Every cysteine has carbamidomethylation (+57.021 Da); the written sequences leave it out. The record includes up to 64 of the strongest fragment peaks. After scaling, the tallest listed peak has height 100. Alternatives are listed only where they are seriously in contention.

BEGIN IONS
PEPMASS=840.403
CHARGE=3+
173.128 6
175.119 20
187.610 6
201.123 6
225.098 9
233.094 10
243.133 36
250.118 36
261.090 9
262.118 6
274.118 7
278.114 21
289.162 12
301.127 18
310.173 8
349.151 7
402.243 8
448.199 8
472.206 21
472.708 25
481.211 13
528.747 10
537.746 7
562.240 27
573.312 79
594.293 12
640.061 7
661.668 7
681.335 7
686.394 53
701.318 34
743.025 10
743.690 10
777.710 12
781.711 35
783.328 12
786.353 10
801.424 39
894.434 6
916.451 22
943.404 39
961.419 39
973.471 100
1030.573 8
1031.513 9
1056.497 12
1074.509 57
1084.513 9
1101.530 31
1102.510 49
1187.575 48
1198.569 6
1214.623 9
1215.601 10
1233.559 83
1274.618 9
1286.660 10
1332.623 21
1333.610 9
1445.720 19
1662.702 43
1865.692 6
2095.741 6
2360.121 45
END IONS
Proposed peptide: YHFNPSQSILVMEGDDIGNINR
Posterior probability: 99%
Mods: none; Molecular formula: C109H167N31O36S; Theoretical neutral mass: 2518.1911 Da; Backbone bonds with an ion: 16 of 21; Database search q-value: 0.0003; Measured neutral mass: 2518.187 Da
Identified fragments:
internal-SI-CO: 173.128
y1: 175.119
internal-SI: 201.123
internal-ME-CO: 233.094
internal-ME: 261.090
internal-FN: 262.118
y2: 289.162
b2: 301.127
y3: 402.243
b3: 448.199
b8-H2O++: 472.206
b8-H2O++ isotope: 472.708
b8++: 481.211
b9-H2O++: 528.747
b9++: 537.746
b4: 562.240
y5: 573.312
b10++: 594.293
y6: 686.394
y7: 801.424
y8: 916.451
b8-H2O: 943.404
b8: 961.419
y9: 973.471
b9-H2O: 1056.497
b9: 1074.509
y10-H2O: 1084.513
y20-NH3++: 1101.530
y10: 1102.510
b10: 1187.575
y11: 1233.559
b11: 1286.660
y12: 1332.623
y13: 1445.720

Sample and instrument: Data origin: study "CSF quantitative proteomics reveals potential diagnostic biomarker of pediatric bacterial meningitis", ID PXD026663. The analysed material came from Homo sapiens. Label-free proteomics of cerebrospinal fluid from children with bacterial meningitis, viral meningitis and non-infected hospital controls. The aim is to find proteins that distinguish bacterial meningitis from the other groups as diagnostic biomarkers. Conditions of this sample: material: cerebrospinal fluid. Protein digestion was performed with trypsin. The mass spectrometer was Q Exactive. Where isotope peaks gave a fragment's charge, it was converted to its singly charged m/z.